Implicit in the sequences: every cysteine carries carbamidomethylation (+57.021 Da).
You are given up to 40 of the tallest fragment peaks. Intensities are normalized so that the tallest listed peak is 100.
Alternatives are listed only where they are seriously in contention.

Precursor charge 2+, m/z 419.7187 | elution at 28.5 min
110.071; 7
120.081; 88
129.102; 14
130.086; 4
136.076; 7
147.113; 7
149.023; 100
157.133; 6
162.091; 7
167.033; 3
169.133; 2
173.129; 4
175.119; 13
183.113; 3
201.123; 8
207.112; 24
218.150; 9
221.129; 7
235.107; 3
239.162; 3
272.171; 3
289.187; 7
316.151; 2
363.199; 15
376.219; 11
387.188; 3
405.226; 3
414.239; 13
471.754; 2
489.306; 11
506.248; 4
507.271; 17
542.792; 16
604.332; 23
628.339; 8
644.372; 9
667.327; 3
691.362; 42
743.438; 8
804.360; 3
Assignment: FSN(deam)ISAAK (very high)
PTMs: deamidation on N3
Formula: C37H59N9O13
Calculated mass: 837.4232 Da
Error: -0.5 ppm
Intensity explained: 49%
Bond coverage: 7 of 7
Measured neutral mass: 837.423 Da
Order taken from the database: none
Annotated peaks:
ion	m/z
imm. F	120.081
y1-H2O	129.102
y1-NH3	130.086
y1	147.113
y2-NH3	201.123
a2	207.112
y2	218.150
b2	235.107
y3	289.187
internal-SN(deam)I	316.151
y4	376.219
internal-N(deam)ISA	387.188
y5	489.306
y6	604.332
y7	691.362

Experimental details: Taxon: Homo sapiens. The technique used to fragment the peptides was HCD.